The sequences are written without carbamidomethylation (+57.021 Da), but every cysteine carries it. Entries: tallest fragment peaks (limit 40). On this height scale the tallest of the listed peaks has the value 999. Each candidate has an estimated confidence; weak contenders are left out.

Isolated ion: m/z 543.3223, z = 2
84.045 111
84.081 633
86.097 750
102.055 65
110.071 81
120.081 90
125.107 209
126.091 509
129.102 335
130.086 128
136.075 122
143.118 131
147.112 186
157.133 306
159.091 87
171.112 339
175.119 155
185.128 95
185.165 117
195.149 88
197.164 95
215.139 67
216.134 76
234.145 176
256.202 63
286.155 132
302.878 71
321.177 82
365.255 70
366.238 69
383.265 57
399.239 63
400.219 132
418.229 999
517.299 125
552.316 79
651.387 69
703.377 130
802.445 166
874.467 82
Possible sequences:
1. [Acetyl]-KLVWVPSSK, probable, 90%
Modified residues: acetylation on the N-terminus
Monoisotopic mass: 1084.6281 Da
Bonds covered: 8 of 8
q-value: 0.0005
Protein match: Myosin-9 (Myh9, Q8VDD5)
Position in protein: 30-38
Taxon: Mus musculus
Fragment ions: 84.081 [Imm-K-NH3] | 86.097 [Imm-L/I] | 129.102 [y1-H2O] | 130.086 [y1-NH3] | 143.118 [a1] | 147.112 [y1] | 159.091 [Imm-W] | 171.112 [b1] | 216.134 [y2-H2O] | 234.145 [y2] | 256.202 [a2] | 286.155 [int VW] | 321.177 [y3] | 365.255 [b3-H2O] | 366.238 [b3-NH3] | 383.265 [b3] | 399.239 [int LVW] | 400.219 [y4-H2O] | 418.229 [y4] | 517.299 [y5] | 552.316 [b4-NH3] | 651.387 [b5-NH3] | 703.377 [y6] | 802.445 [y7]

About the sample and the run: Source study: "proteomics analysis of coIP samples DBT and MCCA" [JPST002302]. Sampled organism(s): Mus musculus. Sample conditions: genotype: wild type; treatment: IgG control pull-down. Protease: trypsin. Precursors were fragmented using HCD; instrument: Q Exactive.